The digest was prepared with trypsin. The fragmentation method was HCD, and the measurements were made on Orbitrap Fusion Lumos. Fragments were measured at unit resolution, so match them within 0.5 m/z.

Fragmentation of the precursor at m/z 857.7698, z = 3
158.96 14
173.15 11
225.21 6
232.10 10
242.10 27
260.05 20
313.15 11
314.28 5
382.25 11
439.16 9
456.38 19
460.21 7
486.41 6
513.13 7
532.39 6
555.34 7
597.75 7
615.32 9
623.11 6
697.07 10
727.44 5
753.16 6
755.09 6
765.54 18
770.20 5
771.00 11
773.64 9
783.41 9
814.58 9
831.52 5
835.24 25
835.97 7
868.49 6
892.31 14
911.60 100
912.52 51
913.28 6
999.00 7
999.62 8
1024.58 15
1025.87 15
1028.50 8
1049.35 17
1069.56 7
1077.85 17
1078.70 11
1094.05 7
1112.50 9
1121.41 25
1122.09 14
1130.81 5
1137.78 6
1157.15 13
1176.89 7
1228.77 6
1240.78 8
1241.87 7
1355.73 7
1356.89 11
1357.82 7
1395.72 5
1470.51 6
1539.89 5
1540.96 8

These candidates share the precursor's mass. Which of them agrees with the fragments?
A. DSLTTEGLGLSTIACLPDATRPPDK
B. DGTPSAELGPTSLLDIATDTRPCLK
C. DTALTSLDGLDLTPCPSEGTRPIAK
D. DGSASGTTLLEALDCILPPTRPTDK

DGSASGTTLLEALDCILPPTRPTDK, option D.

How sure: almost certain
Peak annotations: b2 = 173.15, a3 = 232.10, b3-18 = 242.10, b3 = 260.05, b4-18 = 313.15, y8(2+) = 456.38, y4 = 460.21, y9(2+) = 513.13, b16-18(2+) or y22-18(3+) = 765.54, y7 = 814.58, y15(2+) = 835.24, y8 = 911.60, y8 iso1 = 912.52, y18(2+) = 999.00, y9 = 1024.58, y19(2+) = 1049.35, y20(2+) = 1077.85, y21(2+) = 1121.41, y10 = 1137.78, y24(2+) = 1228.77, y11 = 1240.78, y11 iso1 = 1241.87, y12 = 1355.73, y14 = 1539.89